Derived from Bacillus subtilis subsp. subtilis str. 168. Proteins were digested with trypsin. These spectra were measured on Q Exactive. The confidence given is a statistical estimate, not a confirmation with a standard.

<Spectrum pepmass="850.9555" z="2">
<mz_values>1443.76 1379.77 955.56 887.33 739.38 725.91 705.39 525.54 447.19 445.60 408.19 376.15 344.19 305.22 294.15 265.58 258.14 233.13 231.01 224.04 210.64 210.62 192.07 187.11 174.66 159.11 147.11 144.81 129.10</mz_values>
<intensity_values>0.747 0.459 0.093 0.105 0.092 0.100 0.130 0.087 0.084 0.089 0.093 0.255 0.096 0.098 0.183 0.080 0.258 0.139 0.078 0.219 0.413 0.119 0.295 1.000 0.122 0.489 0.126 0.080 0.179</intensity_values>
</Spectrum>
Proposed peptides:
#1 SVAPYDLHILALNM[+15.9949]K (fairly high, 90%)
Modified residues: oxidation on M14
Monoisotopic mass: 1699.8967 Da
Precursor mass error: -0.2 ppm
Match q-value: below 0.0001
From protein: Proline--tRNA ligase (proS, O31755)
Species: Bacillus subtilis
Precursor neutral mass: 1699.896 Da
Peak identities:
y1-H2O	129.10
y1	147.11
a2	159.11
b2	187.11
b3	258.14
y2	294.15
y3-CH4SO	344.19
internal PYD	376.15
y3	408.19
internal APYD	447.19
y6	705.39
internal PYDLHI	739.38
y12-CH4SO	1379.77
y12	1443.76